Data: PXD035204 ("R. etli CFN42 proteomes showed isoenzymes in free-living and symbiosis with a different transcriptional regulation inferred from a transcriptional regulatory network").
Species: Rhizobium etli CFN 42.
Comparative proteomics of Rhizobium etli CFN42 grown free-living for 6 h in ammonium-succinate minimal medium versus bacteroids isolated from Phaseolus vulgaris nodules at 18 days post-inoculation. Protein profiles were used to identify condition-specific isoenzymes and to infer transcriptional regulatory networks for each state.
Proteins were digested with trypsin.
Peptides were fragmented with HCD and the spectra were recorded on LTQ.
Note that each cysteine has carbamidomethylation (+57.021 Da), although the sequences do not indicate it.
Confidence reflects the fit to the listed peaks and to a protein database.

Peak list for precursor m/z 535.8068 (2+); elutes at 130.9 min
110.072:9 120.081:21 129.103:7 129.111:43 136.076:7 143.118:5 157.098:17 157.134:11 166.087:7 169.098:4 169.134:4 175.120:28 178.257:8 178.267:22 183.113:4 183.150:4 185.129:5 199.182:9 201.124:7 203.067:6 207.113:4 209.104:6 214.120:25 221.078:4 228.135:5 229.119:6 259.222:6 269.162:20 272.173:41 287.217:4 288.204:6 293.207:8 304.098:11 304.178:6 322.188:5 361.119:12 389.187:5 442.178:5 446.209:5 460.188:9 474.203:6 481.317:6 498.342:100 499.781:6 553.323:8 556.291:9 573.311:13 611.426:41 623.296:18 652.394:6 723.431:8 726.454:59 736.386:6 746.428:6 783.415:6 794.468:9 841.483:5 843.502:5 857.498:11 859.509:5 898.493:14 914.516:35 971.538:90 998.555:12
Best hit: VGGMDIPLIR
Certainty: 0.99
Modified residues: none
Elemental formula: C47H83N13O13S
Monoisotopic mass: 1069.5954 Da
Mass error: +3.4 ppm
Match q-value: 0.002
Protein: Probable outer membrane lipoprotein (RHE_CH00187, Q2KDS5)
Species: Rhizobium etli
Specificity: one end was not made by the enzyme
Peaks accounted for: 129.103 [a2], 157.098 [b2], 175.120 [y1], 201.124 [internal DI-CO], 214.120 [b3], 229.119 [internal DI], 288.204 [y2], 304.098 [internal GMD], 361.119 [internal GGMD], 442.178 [b5-H2O], 460.188 [b5], 481.317 [y4-NH3], 498.342 [y4], 611.426 [y5], 726.454 [y6], 783.415 [b8], 857.498 [y7], 914.516 [y8], 971.538 [y9]